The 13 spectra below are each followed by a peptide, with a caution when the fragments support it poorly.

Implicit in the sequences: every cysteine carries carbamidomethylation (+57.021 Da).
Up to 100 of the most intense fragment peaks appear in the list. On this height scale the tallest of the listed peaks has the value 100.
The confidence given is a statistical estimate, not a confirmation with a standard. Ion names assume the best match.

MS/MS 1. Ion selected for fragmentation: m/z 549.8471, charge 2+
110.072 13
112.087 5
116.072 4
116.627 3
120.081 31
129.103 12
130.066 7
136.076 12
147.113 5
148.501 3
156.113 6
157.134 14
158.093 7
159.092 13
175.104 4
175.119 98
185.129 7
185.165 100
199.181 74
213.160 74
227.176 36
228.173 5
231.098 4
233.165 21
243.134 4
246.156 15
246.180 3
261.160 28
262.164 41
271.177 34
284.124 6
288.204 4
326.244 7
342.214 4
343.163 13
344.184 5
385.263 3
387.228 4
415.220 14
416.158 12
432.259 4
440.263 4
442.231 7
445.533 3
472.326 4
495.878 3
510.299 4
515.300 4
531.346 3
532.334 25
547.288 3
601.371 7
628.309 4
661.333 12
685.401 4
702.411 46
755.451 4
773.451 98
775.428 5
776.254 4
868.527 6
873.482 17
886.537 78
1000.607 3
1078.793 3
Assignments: no ion series assigned
Peptide: no peptide assigned

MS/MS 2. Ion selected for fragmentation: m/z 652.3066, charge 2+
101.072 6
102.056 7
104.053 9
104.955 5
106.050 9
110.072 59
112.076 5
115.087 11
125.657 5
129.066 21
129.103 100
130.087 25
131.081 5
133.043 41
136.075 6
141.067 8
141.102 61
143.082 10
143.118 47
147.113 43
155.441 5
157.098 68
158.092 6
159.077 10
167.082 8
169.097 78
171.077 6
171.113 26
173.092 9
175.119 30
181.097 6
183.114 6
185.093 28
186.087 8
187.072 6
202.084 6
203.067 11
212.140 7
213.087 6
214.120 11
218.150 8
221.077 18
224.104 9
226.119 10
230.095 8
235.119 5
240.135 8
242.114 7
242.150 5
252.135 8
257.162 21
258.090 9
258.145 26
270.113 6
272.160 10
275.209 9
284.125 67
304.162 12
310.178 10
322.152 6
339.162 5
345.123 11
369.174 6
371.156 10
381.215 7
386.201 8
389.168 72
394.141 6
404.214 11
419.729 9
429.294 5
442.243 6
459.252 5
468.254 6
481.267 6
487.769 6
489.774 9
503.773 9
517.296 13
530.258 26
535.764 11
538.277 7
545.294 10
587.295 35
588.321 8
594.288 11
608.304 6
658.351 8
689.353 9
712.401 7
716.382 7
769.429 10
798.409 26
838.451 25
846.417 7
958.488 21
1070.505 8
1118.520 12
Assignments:
101.072 imm. Q
102.056 imm. E
129.103 y1-H2O
130.087 y1-NH3
133.043 imm. C(cam)
147.113 y1
157.098 a2
167.082 b2-H2O
185.093 b2
257.162 y2-H2O
258.145 y2-NH3
345.123 b3
386.201 y3-H2O
404.214 y3
442.243 y9-H2O++
517.296 y4
608.304 y12++
769.429 y7-H2O
958.488 y10
1118.520 y11
Peptide: SPCGGGQAALEQK with an M+1 precursor
Assignment confidence: 99%
Mods: only the fixed ones | Bond coverage: 6 of 12 | From protein: Glutamate--cysteine ligase (gcs-1, Q8X0X0) | Protein's organism: Neurospora crassa

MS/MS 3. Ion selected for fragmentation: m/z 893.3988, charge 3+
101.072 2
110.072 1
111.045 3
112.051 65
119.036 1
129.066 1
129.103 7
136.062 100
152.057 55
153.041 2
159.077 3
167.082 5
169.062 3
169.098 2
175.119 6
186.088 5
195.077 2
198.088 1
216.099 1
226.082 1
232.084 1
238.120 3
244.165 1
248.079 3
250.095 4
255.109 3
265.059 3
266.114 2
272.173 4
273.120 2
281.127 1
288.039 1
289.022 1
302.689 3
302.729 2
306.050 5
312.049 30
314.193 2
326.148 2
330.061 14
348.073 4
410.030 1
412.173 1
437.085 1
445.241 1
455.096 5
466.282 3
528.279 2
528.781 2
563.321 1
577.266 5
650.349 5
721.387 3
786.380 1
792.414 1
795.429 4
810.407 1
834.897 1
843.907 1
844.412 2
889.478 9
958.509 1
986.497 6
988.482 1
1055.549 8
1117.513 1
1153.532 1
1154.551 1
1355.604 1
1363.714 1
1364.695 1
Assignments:
101.072 imm. Q
169.062 b2-NH3
175.119 y1
186.088 b2
255.109 b3-H2O
273.120 b3
326.148 b4-H2O
445.241 y9++
528.279 y11-H3PO4++
528.781 y11-H3PO4++ 13C
563.321 y5
577.266 y11++
650.349 y6
721.387 y7
792.414 y8
889.478 y9
958.509 y10-H3PO4
1055.549 y11-H3PO4
1117.513 b12
1153.532 y11
Peptide: GQSAASNQSSKAPS[Phospho]AAPS[Phospho]PAASSTSLR with an M+2 precursor
Assignment confidence: 45%
Could also be: GQSAAS[Phospho]NQSSKAPSAAPS[Phospho]PAASSTSLR with an M+2 precursor [20%]; GQSAASNQS[Phospho]SKAPSAAPS[Phospho]PAASSTSLR with an M+2 precursor [10%]; GQSAASNQSS[Phospho]KAPSAAPS[Phospho]PAASSTSLR with an M+2 precursor [10%]
These differ only in where the modification sits.
From protein: Inclusion body clearance protein iml2 (iml2, Q7SA06) | Protein's organism: Neurospora crassa

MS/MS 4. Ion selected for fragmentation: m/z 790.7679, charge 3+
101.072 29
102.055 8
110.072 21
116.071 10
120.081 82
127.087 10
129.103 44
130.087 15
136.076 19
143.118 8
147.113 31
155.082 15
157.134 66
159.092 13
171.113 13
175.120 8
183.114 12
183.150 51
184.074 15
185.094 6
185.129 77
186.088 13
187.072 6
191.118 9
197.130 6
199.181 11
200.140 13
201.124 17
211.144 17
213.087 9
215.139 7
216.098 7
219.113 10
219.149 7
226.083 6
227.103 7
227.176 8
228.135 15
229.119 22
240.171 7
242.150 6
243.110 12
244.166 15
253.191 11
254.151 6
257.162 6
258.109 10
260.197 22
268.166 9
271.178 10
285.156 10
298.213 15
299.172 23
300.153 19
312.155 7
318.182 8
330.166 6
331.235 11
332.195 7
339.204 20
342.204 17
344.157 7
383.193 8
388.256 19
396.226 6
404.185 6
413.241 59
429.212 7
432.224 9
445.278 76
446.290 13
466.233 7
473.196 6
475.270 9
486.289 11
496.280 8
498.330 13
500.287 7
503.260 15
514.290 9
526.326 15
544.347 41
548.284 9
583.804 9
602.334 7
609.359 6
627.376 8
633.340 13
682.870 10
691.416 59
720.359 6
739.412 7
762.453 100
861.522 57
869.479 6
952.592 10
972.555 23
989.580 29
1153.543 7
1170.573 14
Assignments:
101.072 imm. Q
102.055 imm. E
120.081 imm. F
127.087 GP-CO internal
129.103 y1-H2O
130.087 y1-NH3
143.118 VA-CO internal
147.113 y1
155.082 GP internal
157.134 a2
171.113 VA internal
183.150 PI-CO internal
185.129 b2
186.088 GGA internal
191.118 AF-CO internal
197.130 IT-H2O internal
199.181 LI-CO internal
200.140 QV-CO internal
201.124 ID-CO internal
211.144 PI internal
215.139 IT internal
216.098 TN internal
219.113 AF internal
227.176 LI internal
228.135 QV internal
229.119 ID internal
242.150 IQ internal
243.110 NQ internal
258.109 QE internal
260.197 y2
268.166 GPI internal
285.156 VGGA internal
298.213 b3
299.172 QVA internal
312.155 DIT-H2O internal
318.182 VAF internal
330.166 DIT internal
331.235 y3
339.204 PIQ internal
342.204 LID internal
344.157 TNQ internal
383.193 DGPI internal
388.256 y4
396.226 GPIQ internal
413.241 b4
445.278 y5
498.330 a5
526.326 b5
544.347 y6
609.359 b6-H2O
627.376 b6
691.416 y7
762.453 y8
861.522 y9
869.479 b8
972.555 y10-NH3
989.580 y10
1153.543 b11-NH3
1170.573 b11
Peptide: ALIDITNQEDGPIQVAFVGGALK with an M+1 precursor
Assignment confidence: 99%
Mods: none | Bond coverage: 17 of 22 | From protein: Signal sequence receptor alpha chain (NCU01146, Q1K756) | Protein's organism: Neurospora crassa

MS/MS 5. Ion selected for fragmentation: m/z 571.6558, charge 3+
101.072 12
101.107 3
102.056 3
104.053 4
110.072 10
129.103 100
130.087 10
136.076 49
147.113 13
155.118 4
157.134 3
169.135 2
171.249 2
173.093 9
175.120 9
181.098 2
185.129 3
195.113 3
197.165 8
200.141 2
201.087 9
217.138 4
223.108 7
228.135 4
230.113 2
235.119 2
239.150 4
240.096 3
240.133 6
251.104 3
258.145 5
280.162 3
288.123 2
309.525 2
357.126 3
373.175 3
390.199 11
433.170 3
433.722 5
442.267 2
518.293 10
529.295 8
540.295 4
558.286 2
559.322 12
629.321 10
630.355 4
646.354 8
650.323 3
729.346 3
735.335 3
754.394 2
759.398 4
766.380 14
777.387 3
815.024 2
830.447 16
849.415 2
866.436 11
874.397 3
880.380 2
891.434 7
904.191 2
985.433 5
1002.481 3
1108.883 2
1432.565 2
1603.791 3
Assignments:
101.072 imm. Q
101.107 a1
102.056 imm. E
175.120 y1
200.141 b2
280.162 y5++
529.295 y10++
558.286 b5
559.322 y5
630.355 y6
759.398 y7
830.447 y8
Peptide: KATQEPVKAEAPVSTR with an M+1 precursor
Assignment confidence: 90%
Mods: none | Bond coverage: 8 of 15 | From protein: Actin cytoskeleton-regulatory complex protein pan-1 (pan-1, Q7SAT8) | Protein's organism: Neurospora crassa

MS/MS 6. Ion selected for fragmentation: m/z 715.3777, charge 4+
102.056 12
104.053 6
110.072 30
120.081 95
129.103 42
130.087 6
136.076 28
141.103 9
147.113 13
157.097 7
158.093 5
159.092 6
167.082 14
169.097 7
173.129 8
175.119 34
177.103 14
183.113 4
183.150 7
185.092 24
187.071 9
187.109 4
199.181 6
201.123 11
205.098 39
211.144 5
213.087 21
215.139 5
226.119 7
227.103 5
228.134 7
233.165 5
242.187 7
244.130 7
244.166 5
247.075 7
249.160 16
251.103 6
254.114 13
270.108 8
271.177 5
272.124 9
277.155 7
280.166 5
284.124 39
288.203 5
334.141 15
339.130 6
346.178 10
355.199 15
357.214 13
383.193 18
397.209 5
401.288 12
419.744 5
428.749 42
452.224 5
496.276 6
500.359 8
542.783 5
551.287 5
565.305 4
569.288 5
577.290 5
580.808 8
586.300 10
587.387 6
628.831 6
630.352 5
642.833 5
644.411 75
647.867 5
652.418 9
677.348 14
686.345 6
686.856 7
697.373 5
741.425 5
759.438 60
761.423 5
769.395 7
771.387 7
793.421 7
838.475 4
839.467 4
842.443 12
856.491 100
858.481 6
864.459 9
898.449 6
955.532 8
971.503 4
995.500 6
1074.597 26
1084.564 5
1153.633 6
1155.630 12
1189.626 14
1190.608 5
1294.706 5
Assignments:
102.056 imm. E
110.072 imm. H
120.081 imm. F
141.103 PA-CO internal
157.097 SP-CO internal
158.093 y1-NH3
167.082 SP-H2O internal
169.097 PA internal
173.129 LS-CO internal
175.119 y1
177.103 a2
183.113 LS-H2O internal
183.150 LP-CO internal
185.092 SP internal
187.071 GE internal
187.109 SV internal
201.123 LS internal
205.098 b2
211.144 LP internal
213.087 PD internal
226.119 GSV-H2O internal
227.103 EP internal
244.130 GSV internal
254.114 SPS-H2O internal
270.108 PDG internal
271.177 y2-NH3
272.124 SPS internal
284.124 GEP internal
288.203 y2
334.141 b3
357.214 GSVL internal
383.193 PADV internal
401.288 y3
419.744 y8-H2O++
428.749 y8++
452.224 SVHQ internal
496.276 PADVL internal
500.359 y4
587.387 y5
644.411 y6
741.425 y7-H2O
759.438 y7
838.475 y8-H2O
839.467 y8-NH3
856.491 y8
Peptide: FGEPADVLSVHQHSISPSLPDGSVLIR with an M+1 precursor
Assignment confidence: 90%
Mods: none | Bond coverage: 10 of 26 | From protein: enoyl-[acyl-carrier-protein] reductase (NCU00655, V5IR42) | Protein's organism: Neurospora crassa

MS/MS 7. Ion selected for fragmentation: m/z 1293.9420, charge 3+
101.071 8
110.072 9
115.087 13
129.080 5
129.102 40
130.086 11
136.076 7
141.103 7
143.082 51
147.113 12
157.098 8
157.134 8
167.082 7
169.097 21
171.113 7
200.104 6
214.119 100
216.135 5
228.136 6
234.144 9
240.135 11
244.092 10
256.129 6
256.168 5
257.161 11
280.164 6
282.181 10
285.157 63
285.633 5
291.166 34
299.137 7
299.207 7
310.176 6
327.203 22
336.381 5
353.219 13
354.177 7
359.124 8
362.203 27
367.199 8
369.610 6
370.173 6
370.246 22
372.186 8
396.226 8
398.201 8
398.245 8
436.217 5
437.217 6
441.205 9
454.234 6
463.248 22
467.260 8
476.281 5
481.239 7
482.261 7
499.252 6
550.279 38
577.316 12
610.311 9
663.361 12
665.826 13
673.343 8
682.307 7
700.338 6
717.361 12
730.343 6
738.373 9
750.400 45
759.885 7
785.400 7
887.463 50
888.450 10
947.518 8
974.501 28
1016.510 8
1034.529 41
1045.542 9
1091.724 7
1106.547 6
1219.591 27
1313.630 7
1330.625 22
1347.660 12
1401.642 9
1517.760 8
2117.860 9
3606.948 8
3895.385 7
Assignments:
101.071 imm. Q
110.072 imm. H
115.087 a2
129.102 y1-H2O
130.086 y1-NH3
143.082 b2
147.113 y1
171.113 AV internal
200.104 AQ internal
214.119 b3
216.135 y2-H2O
228.136 QV internal
234.144 y2
244.092 DQ internal
257.161 a4
285.157 b4
291.166 y3
327.203 AAAL internal
362.203 y4
370.246 a5
398.245 b5
463.248 y5
467.260 b6-H2O
550.279 y6
610.311 y12++
663.361 y7
665.826 y13-NH3++
750.400 y8
887.463 b10
1016.510 y10-H2O
1034.529 y10
1219.591 y12
1330.625 y13-NH3
1347.660 y13
1401.642 b14
1517.760 y15
Peptide: AAAALSSLDSNREDESSAQVDQDAVQNAFHSLSTAGSK with an M+2 precursor
Assignment confidence: 80%

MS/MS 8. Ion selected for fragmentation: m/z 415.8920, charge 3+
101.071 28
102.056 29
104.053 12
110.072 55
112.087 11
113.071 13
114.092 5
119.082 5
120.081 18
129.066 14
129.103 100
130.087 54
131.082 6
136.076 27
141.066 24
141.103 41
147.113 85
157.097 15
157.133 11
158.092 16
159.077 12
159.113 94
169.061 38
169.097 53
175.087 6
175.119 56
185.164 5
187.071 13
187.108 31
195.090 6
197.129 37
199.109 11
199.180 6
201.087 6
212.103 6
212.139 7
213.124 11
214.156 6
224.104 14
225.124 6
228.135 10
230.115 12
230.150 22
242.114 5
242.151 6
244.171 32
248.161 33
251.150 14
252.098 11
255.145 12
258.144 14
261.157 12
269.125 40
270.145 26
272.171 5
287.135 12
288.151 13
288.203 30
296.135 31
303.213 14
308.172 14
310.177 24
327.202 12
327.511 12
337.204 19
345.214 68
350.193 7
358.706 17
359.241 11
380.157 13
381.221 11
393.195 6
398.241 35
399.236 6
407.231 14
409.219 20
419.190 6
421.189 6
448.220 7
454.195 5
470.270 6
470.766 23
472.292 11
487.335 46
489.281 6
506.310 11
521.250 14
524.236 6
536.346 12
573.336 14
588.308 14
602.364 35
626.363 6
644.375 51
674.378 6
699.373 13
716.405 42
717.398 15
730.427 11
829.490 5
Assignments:
101.071 imm. Q
102.056 a1
112.087 imm. R-NH3
129.103 y1-H2O
130.087 y1-NH3
147.113 y1
159.077 a2
169.061 b2-H2O
187.071 b2
244.171 y4++
269.125 GTQ-H2O internal
287.135 GTQ internal
303.213 y2
350.193 y6-NH3++
358.706 y6++
470.270 y8-H2O++
470.766 y8-NH3++
487.335 y4
602.364 y5
699.373 y6-NH3
716.405 y6
829.490 y7
Peptide: EGTQINDALRK with an M+1 precursor
Assignment confidence: 99%
Mods: none | Bond coverage: 7 of 10 | From protein: Acetyl-coenzyme A synthetase (acu-5, P16929) | Protein's organism: Neurospora crassa

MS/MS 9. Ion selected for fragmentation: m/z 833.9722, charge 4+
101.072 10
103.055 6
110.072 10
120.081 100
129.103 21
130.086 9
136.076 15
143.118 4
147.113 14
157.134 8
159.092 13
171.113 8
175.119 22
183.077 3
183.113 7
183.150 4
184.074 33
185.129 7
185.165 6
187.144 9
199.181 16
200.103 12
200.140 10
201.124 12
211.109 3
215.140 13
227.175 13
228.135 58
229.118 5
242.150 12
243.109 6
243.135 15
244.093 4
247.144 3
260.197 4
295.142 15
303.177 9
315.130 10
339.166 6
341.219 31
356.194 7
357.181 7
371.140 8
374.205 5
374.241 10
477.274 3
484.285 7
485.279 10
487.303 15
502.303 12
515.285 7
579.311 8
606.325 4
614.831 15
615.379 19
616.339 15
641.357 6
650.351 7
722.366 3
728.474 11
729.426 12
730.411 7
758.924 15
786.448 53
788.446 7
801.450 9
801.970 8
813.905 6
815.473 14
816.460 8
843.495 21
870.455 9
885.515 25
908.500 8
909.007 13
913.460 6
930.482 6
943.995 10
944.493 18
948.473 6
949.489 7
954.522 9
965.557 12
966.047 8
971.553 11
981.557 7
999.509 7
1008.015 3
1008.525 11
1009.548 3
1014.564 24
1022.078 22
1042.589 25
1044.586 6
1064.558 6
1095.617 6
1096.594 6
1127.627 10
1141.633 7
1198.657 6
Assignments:
101.072 imm. Q
110.072 imm. H
120.081 imm. F
129.103 y1-H2O
130.086 y1-NH3
147.113 y1
159.092 imm. W
200.140 a2
211.109 b2-NH3
228.135 b2
243.135 y4-NH3++
260.197 y2
315.130 AQD internal
341.219 b3
356.194 LQN internal
374.241 y3
477.274 y8-H2O++
484.285 y4-H2O
485.279 y4-NH3
502.303 y4
615.379 y5
728.474 y6
730.411 b13++
758.924 b14++
815.473 b15++
843.495 y7
908.500 b16++
909.007 b16++ 13C
954.522 y8-NH3
971.553 y8
981.557 b9
1022.078 b18++
1042.589 y9
1095.617 b19++
Peptide: INILGKDNIIIDHGIWLNFVAQDLLQNIK with an M+2 precursor
Assignment confidence: 99%
Mods: none | Bond coverage: 18 of 28 | From protein: Pentafunctional AROM polypeptide (aro-1, Q8X071) | Protein's organism: Neurospora crassa

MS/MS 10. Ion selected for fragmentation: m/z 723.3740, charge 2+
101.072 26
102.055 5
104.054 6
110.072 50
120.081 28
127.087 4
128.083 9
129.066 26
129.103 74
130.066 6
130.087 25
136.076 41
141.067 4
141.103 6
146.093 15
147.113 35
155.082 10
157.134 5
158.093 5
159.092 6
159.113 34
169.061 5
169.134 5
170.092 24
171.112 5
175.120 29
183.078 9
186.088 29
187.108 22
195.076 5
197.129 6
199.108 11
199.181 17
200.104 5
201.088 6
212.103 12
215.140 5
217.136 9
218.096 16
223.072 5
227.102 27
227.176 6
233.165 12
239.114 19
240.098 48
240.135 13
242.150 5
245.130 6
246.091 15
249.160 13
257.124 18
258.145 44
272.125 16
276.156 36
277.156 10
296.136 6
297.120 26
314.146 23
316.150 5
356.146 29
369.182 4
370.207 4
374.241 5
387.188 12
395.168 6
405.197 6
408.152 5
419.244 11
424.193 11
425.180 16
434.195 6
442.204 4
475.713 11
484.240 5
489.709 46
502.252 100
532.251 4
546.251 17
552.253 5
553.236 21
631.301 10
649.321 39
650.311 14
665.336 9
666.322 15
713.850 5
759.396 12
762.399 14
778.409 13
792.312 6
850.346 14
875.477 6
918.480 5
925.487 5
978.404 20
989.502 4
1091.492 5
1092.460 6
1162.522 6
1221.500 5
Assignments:
101.072 a1
102.055 imm. E
120.081 imm. F
129.103 y1-H2O
130.087 y1-NH3
147.113 y1
158.093 QG-CO internal
186.088 QG internal
199.108 PE-CO internal
199.181 II-CO internal
227.102 PE internal
227.176 II internal
239.114 b2-H2O
240.098 b2-NH3
242.150 QI internal
245.130 FP internal
257.124 b2
258.145 y2-H2O
276.156 y2
296.136 b3-H2O
297.120 b3-NH3
314.146 b3
356.146 PEE internal
370.207 QQI internal
374.241 IIF internal
387.188 y3-H2O
405.197 y3
424.193 b4-H2O
425.180 b4-NH3
442.204 b4
484.240 y4-H2O
502.252 y4
552.253 b5-H2O
553.236 b5-NH3
631.301 y5-H2O
649.321 y5
665.336 b6-H2O
666.322 b6-NH3
762.399 y6
778.409 b7-H2O
875.477 y7
925.487 b8-H2O
Peptide: QQGQQIIFPEEK with an M+1 precursor
Assignment confidence: 99%
Mods: none | Bond coverage: 10 of 11 | From protein: Tyrosine--tRNA ligase, mitochondrial (cyt-18, P12063) | Protein's organism: Neurospora crassa

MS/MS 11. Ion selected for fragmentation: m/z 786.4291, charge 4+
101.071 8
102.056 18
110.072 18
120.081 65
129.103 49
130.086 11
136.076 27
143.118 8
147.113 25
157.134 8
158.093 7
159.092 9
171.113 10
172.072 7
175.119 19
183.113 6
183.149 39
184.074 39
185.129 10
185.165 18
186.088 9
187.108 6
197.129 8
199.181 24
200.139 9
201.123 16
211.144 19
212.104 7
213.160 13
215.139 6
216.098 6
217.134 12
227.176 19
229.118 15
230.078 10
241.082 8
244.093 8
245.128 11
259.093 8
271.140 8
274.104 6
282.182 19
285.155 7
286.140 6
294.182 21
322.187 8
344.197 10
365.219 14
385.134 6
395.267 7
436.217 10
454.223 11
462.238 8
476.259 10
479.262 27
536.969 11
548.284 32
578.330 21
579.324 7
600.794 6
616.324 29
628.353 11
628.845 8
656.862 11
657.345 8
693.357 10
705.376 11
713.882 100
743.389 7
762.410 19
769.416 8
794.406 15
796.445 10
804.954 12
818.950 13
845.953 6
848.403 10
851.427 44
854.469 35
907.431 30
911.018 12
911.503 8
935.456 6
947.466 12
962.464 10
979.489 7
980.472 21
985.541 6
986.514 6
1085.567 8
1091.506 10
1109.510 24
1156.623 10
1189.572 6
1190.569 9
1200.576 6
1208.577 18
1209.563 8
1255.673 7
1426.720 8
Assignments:
102.056 imm. E
120.081 imm. F
129.103 y1-H2O
130.086 y1-NH3
143.118 VA-CO internal
147.113 y1
157.134 IA-CO internal
158.093 NA-CO internal
171.113 VA internal
172.072 GN internal
183.113 y3++
183.149 PI-CO internal
185.129 IA internal
185.165 LV-CO internal
186.088 NA internal
199.181 a2
201.123 VE-CO internal
211.144 PI internal
212.104 NP internal
213.160 LV internal
227.176 b2
229.118 VE internal
241.082 EE-H2O internal
259.093 EE internal
271.140 VGN internal
274.104 SGE internal
282.182 PIA internal
285.155 VNA internal
286.140 DVA internal
294.182 y2
365.219 y3
395.267 PIAI internal
462.238 y4-NH3
476.259 b14+++
479.262 y4
578.330 y5
628.353 b12++
656.862 b13++
693.357 y6
713.882 b14++
743.389 b7
762.410 b15++
794.406 y7
818.950 b16++
845.953 b17-NH3++
851.427 y8
854.469 b17++
911.018 b18++
962.464 y9-H2O
980.472 y9
986.514 b9
1091.506 y10-H2O
1109.510 y10
1156.623 b11
1190.569 y11-H2O
1208.577 y11
Peptide: ILKDSGEKDVAVGNPIAILVEEGTDVNAFK with an M+1 precursor
Assignment confidence: 99%
Mods: none | Bond coverage: 22 of 29 | From protein: Dihydrolipoyllysine-residue acetyltransferase component of pyruvate dehydrogenase complex, mitochondrial (mrp-3, P20285) | Protein's organism: Neurospora crassa

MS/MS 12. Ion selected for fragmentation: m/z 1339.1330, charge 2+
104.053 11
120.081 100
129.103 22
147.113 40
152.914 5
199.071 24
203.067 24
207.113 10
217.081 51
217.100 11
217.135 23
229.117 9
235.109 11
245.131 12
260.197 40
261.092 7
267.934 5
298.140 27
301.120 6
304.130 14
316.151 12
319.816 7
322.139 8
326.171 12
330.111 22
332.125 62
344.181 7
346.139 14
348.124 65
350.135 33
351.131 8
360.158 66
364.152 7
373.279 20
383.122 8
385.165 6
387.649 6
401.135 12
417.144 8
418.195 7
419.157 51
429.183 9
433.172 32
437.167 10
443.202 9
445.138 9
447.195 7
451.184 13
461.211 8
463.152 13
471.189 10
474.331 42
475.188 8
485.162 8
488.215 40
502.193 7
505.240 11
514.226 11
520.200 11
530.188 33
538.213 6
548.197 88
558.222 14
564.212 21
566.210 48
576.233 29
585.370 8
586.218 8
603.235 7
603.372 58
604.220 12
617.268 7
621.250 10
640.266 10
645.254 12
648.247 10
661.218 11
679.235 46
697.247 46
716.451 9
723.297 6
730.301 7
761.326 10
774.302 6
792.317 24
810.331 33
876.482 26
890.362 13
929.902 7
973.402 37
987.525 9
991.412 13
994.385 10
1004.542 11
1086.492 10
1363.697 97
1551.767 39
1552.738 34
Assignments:
104.053 imm. M
120.081 imm. F
129.103 y1-H2O
147.113 y1
199.071 SE-H2O internal
203.067 b2
207.113 SF-CO internal
217.081 SE internal
217.135 ML-CO internal
229.117 LD internal
235.109 SF internal
245.131 ML internal
260.197 y2
261.092 EM internal
298.140 LDS-H2O internal
316.151 LDS internal
322.139 a3
326.171 IET-H2O internal
330.111 SEM-H2O internal
332.125 b3-H2O
344.181 IET internal
346.139 FSE-H2O internal
348.124 SEM internal
350.135 b3
360.158 MLD internal
364.152 FSE internal
373.279 y3
419.157 b4-H2O
437.167 b4
451.184 SFSE internal
474.331 y4
488.215 PFDQ internal
538.213 a5
548.197 b5-H2O
566.210 b5
585.370 y5-H2O
603.372 y5
648.247 PFDQC internal
679.235 b6-H2O
697.247 b6
716.451 y6
761.326 PFDQCI internal
792.317 b7-H2O
810.331 b7
876.482 y7
987.525 y8-NH3
994.385 b9-H2O
1004.542 y8
1363.697 y11
1551.767 y13
Peptide: DSFSEMLDSISTPFDQCIETLLK with an M+1 precursor
Assignment confidence: 99%
Mods: only the fixed ones | Bond coverage: 16 of 22 | From protein: Phosphoserine phosphatase (NCU06554, Q1K8F2) | Protein's organism: Neurospora crassa

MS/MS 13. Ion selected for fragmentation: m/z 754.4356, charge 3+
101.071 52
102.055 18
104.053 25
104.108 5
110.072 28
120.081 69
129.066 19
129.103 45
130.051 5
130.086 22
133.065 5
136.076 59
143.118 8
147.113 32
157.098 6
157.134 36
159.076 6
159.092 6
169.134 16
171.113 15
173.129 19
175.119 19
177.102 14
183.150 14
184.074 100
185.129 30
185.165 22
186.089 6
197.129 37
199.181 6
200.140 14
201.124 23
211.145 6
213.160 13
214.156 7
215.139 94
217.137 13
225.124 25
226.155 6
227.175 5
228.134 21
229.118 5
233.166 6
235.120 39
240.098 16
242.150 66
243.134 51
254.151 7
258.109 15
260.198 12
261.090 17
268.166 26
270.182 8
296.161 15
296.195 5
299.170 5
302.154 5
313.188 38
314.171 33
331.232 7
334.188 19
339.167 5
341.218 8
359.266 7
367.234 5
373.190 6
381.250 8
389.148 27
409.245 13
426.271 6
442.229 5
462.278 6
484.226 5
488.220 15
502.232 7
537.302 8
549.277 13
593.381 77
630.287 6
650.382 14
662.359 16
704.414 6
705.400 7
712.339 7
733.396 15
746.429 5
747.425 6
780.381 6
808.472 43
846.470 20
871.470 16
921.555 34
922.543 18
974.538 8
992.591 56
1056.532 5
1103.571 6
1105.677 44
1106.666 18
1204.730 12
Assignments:
101.071 imm. Q
102.055 a1
104.053 imm. M
110.072 imm. H
129.103 y1-H2O
130.086 y1-NH3
147.113 y1
215.139 a2
225.124 b2-H2O
243.134 b2
260.198 y2
296.161 b3-H2O
313.188 ALQ internal
314.171 b3
334.188 PHV internal
341.218 QVI internal
359.266 y3
373.190 QIM internal
389.148 MEQ internal
409.245 b4-H2O
426.271 LALQ internal
488.220 MEQV internal
502.232 QIME internal
537.302 b5-H2O
593.381 y5
650.382 b6-H2O
704.414 y6-NH3
808.472 y7
921.555 y8
992.591 y9
1056.532 b9
1105.677 y10
1204.730 y11
Peptide: ELALQIMEQVIALSQPHVLK with an M+1 precursor
Assignment confidence: 98%
Mods: none | Bond coverage: 11 of 19 | From protein: ATP-dependent RNA helicase dbp-8 (dbp-8, Q7RYZ7) | Protein's organism: Neurospora crassa

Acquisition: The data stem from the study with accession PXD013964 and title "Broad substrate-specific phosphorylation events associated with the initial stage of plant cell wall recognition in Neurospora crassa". Material from Neurospora crassa was analysed. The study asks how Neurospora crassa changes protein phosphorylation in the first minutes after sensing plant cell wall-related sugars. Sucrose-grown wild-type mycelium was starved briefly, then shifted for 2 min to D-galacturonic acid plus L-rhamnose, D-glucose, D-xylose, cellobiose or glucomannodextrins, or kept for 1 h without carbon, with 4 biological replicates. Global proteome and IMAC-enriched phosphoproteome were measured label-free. Cleavage enzyme: trypsin. Data acquired on Q Exactive.